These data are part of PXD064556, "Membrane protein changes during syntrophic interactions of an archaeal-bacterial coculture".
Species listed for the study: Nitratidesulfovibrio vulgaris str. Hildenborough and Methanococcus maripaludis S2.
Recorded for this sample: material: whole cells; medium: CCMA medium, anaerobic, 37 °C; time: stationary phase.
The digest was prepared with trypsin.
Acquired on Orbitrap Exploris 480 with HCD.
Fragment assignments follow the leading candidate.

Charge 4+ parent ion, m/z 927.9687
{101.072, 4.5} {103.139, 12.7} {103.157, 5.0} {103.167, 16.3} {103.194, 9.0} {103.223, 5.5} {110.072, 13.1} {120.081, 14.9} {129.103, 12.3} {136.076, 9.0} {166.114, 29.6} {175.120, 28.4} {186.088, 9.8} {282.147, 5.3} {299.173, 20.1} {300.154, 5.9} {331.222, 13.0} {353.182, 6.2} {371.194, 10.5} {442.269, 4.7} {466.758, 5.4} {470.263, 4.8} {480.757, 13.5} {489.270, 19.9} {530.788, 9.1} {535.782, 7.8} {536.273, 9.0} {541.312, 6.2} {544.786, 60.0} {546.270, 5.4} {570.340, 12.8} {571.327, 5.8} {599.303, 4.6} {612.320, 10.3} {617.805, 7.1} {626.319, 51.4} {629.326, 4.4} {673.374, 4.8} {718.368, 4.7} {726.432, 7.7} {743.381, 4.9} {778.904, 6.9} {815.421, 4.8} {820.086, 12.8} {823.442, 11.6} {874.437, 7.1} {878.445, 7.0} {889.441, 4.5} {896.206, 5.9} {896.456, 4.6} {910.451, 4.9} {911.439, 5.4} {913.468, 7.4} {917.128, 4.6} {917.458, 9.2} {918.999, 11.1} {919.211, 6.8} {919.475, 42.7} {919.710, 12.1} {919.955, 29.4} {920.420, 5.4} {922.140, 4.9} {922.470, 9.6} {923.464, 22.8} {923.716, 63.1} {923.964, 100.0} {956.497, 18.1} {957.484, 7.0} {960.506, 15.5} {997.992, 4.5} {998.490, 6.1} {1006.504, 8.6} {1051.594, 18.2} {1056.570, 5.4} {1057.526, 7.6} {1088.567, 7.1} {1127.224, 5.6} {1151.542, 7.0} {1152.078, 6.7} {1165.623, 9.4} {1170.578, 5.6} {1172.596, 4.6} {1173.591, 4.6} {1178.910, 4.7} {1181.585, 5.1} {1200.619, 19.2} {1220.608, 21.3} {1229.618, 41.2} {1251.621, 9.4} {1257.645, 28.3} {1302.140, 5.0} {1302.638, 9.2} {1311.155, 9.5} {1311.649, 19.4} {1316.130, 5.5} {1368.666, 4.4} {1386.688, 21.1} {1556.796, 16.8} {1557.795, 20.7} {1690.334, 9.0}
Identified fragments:
- y1, 175.120
- y2, 331.222
- y2++, 166.114
- y16++, 1006.504
- y20++, 1229.618
- y20+++, 820.086
- y21++, 1311.155
- y21+++, 874.437
- y22+++, 917.128
- b5, 541.312
- b8, 823.442
- b9, 960.506
- b9++, 480.757
- b10, 1088.567
- b10++, 544.786
- b11, 1251.621
- b11++, 626.319
- b13++, 718.368
- b24+++, 910.451
- b30+++, 1178.910
- y16-NH3++, 997.992
- y20-H2O++, 1220.608
- y21-H2O++, 1302.140
- y21-NH3++, 1302.638
- b10-H2O++, 535.782
- b10-NH3++, 536.273
- b11-NH3++, 617.805
- parent-H2O++++, 923.464
- parent-NH3++++, 923.716
- int. AN, 186.088
- Q immonium, 101.072
- H immonium, 110.072
- F immonium, 120.081
- Y immonium, 136.076
- y22+++ isotope, 917.458
- parent-NH3++++ isotope, 923.964
- y16-NH3++ isotope, 998.490
- y21++ isotope, 1311.649
Possible sequences:
* EAIARPANHQYPSYVGMLAFRQEVANWYDRR	0.90
Precursor mass error: +7.8 ppm; Bonds covered: 10 of 30; From protein: LL-diaminopimelate aminotransferase (dapL, Q72BI1); Position in protein: 57-87; Residues the ladder does not order: E1-R5, P6-N8, P12-S13, Y14-V15, G16-V24, A25-D29